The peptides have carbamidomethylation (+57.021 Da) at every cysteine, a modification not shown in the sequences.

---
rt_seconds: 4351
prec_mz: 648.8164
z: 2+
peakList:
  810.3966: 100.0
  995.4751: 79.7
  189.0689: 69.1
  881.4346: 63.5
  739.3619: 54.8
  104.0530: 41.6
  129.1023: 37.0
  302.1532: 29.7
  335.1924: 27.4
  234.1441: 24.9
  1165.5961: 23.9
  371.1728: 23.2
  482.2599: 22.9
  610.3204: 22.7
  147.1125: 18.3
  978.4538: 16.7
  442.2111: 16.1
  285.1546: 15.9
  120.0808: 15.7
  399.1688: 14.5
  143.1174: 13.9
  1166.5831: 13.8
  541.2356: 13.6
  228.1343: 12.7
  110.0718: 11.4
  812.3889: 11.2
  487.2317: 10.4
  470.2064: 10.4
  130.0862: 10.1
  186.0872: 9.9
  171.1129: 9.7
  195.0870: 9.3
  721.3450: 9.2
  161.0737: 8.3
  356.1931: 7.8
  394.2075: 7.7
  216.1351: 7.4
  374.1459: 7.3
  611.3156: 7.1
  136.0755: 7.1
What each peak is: 147.1125 -> y1 +K | 234.1441 -> y2 +S | 335.1924 -> y3 +T | 482.2599 -> y4 +F | 610.3204 -> y5 +Q | 739.3619 -> y6 +E | 810.3966 -> y7 +A | 881.4346 -> y8 +A | 995.4751 -> y9 +N | 189.0689 -> b2 +MG | 302.1532 -> b3 +L | 487.2317 -> b5 +NA | 129.1023 -> y1-H2O | 130.0862 -> y1-NH3 | 216.1351 -> y2-H2O | 721.3450 -> y6-H2O | 978.4538 -> y9-NH3 | 399.1688 -> b4-NH3 | 470.2064 -> b5-NH3 | 161.0737 -> a2 | 143.1174 -> internal GL-CO | 171.1129 -> internal GL | 186.0872 -> internal NA | 228.1343 -> internal LN | 285.1546 -> internal GLN | 356.1931 -> internal GLNA | 104.0530 -> immonium M | 120.0808 -> immonium F
ID: MGLNAAEQFTSK
Chance of being right: 99%
Modifications: none
Elemental formula: C55H89N15O19S
Calculated mass: 1295.6180 Da
Error: +0.2 ppm
Cleavages seen: 10 of 11
Protein match: HPr kinase/phosphorylase (hprK, A0ABM5M1I9)
Protein positions: 287-298
Organism: Bacillus atrophaeus
Measured neutral mass: 1295.618 Da

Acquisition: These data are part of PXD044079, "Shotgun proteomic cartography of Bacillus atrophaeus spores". Organism of origin: Bacillus atrophaeus ATCC 9372. Sample details: strain: ATCC 9372; material: spores; extract: SDS-PAGE single band, trypsin digest. Peptides were generated by digestion with trypsin. Note that the instrument was Q Exactive HF.